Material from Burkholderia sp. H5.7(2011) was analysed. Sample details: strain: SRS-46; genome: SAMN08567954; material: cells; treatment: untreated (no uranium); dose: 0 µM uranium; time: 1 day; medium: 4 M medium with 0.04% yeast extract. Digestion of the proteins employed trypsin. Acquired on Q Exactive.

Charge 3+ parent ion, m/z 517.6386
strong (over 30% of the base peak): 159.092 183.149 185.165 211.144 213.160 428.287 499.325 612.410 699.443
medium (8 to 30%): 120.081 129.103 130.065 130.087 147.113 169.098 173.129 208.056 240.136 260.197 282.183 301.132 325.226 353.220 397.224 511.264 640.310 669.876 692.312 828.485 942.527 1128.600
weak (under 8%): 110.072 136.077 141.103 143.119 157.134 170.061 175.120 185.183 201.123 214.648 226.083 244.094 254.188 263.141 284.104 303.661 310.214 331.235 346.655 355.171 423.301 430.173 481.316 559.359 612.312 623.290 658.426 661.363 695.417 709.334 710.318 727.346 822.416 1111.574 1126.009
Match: VLPLWNESIAPAIK, probability 99%
Mods: none
Theoretical neutral mass: 1549.8868 Da
Share of listed intensity explained: 84%
Neutral mass: 1549.894 Da
Residues whose order the peaks leave open: V1-L2
Annotated peaks: y1 = 147.11 | y2 = 260.20 | y3 = 331.24 | y4 = 428.29 | y4^2 = 214.65 | y5 = 499.33 | y6 = 612.41 | y7 = 699.44 | y8 = 828.49 | y9 = 942.53 | y10 = 1128.60 | y12^2 = 669.88 | b2 = 213.16 | b3 = 310.21 | b4 = 423.30 | y1-H2O = 129.10 | y1-NH3 = 130.09 | y10-NH3 = 1111.57 | y12-NH3^2 = 661.36 | a2 = 185.17 | int AP-CO = 141.10 | int AP = 169.10 | int SI-CO = 173.13 | int LP-CO = 183.15 | int SI = 201.12 | int LP = 211.14 | int NE-H2O = 226.08 | int APA = 240.14 | int NE = 244.09 | int IAP = 282.18 | int WN = 301.13 | int IAPA = 353.22 | int PLW = 397.22 | int WNE = 430.17 | int PLWN = 511.26 | int PLWNE = 640.31 | int PLWNES = 727.35 | imm. W = 159.09